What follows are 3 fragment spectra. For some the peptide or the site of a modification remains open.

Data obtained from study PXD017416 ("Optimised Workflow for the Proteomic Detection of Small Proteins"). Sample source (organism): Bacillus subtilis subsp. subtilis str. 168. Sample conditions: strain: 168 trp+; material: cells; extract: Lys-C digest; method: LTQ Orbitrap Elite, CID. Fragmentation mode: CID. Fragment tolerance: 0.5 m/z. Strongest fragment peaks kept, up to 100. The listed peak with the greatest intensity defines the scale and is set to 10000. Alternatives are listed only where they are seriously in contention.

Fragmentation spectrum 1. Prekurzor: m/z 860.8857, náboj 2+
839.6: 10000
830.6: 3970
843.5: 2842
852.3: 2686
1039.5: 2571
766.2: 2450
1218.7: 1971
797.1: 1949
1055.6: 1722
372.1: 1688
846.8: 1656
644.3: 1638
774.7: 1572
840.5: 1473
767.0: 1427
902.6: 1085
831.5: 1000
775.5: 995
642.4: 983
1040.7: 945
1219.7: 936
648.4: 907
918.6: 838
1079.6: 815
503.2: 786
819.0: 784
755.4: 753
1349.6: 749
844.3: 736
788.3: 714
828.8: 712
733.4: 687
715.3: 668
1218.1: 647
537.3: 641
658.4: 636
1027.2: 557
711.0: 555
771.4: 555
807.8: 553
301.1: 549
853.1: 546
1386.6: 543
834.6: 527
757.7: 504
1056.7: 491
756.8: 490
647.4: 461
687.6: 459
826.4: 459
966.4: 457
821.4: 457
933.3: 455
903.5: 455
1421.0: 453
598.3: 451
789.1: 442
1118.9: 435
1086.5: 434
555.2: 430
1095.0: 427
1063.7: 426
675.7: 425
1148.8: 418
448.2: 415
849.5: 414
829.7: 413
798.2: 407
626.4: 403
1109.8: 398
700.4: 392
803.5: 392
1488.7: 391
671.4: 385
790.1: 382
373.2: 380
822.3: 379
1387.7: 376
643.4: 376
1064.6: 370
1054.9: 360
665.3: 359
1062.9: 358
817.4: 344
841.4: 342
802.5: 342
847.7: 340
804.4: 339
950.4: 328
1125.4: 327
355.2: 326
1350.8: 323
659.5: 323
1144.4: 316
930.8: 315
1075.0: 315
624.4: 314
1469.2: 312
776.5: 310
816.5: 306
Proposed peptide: [Carbamyl]-EQAMYH[Oxidation]FLSGYTSK
Match confidence: leaning
Alternative assignments: [Carbamyl]-EQAM[Oxidation]YHFLSGYTSK (doubtful)
These differ only in where the modification sits.
Ion assignments (first sequence): 355.2 b3-NH3, 372.1 b3, 373.2 b3 M+1, 503.2 b4, 624.4 y6-H2O, 642.4 y6, 643.4 y6 M+1, 648.4 b5-H2O, 755.4 y7, 902.6 y8, 903.5 y8 M+1, 966.4 b7, 1055.6 y9, 1056.7 y9 M+1, 1079.6 b8, 1218.7 y10, 1219.7 y10 M+1, 1349.6 y11, 1350.8 y11 M+1, 1386.6 b11, 1387.7 b11 M+1

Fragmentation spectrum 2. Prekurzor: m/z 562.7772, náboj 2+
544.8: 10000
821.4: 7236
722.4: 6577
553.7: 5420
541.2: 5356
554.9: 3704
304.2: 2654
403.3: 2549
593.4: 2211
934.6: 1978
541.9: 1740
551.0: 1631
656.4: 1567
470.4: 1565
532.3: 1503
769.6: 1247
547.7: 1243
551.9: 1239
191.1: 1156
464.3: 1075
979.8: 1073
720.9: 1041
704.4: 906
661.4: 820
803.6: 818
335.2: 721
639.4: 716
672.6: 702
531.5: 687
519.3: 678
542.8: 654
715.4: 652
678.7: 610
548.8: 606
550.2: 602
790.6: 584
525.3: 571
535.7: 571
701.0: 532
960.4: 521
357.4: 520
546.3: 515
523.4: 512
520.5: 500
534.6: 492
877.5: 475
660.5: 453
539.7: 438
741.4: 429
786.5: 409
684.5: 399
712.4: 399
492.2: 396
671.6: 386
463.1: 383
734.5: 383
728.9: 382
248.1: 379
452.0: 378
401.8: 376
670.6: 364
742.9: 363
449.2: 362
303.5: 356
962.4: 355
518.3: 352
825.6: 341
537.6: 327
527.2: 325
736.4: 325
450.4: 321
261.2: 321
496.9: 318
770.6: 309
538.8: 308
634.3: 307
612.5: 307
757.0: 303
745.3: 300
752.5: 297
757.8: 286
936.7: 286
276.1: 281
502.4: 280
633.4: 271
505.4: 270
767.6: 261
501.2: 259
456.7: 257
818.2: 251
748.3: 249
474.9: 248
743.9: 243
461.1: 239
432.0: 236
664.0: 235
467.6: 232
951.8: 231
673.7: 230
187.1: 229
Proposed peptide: [Carbamyl]-FIVEEESTK
Match confidence: fairly confident
Ion assignments: 191.1 b1, 304.2 b2, 335.2 y3, 403.3 b3, 464.3 y4, 532.3 b4, 553.7 precursor-H2O^2, 593.4 y5, 661.4 b5, 704.4 y6-H2O, 722.4 y6, 821.4 y7, 877.5 b7, 934.6 y8

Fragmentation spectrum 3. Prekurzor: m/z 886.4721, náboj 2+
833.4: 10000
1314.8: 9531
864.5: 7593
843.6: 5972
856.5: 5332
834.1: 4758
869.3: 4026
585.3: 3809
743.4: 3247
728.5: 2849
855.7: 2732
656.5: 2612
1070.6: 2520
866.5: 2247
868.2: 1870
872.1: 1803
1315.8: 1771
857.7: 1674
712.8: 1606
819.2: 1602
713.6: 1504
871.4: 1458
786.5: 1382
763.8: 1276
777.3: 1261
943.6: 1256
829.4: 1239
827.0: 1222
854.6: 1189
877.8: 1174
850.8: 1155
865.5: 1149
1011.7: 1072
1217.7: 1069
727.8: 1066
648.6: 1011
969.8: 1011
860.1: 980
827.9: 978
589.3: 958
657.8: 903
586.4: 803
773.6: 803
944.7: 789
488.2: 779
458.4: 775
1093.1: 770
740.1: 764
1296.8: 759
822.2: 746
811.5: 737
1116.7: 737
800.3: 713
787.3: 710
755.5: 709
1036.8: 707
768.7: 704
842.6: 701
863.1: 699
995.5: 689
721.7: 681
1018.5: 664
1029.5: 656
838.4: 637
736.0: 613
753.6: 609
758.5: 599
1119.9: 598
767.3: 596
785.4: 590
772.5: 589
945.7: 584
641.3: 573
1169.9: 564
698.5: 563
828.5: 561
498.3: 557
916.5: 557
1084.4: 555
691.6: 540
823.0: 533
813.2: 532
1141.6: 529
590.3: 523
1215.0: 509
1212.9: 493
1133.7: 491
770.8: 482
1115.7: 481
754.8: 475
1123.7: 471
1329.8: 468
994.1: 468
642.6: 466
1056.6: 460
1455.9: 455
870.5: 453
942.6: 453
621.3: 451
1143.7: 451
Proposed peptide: TVEQPFTILSAPH[Carbamidomethyl]FK
Match confidence: fairly confident
Ion assignments: 458.4 b4, 585.3 y4, 586.4 y4 M+1, 656.5 y5, 657.8 y11^2, 743.4 y6, 785.4 b7-H2O, 786.5 y13^2 or b7-NH3, 838.4 y7-H2O, 856.5 y7, 877.8 precursor-H2O^2, 916.5 b8, 1029.5 b9, 1070.6 y9, 1116.7 b10, 1217.7 y10, 1296.8 y11-H2O, 1314.8 y11, 1315.8 y11 M+1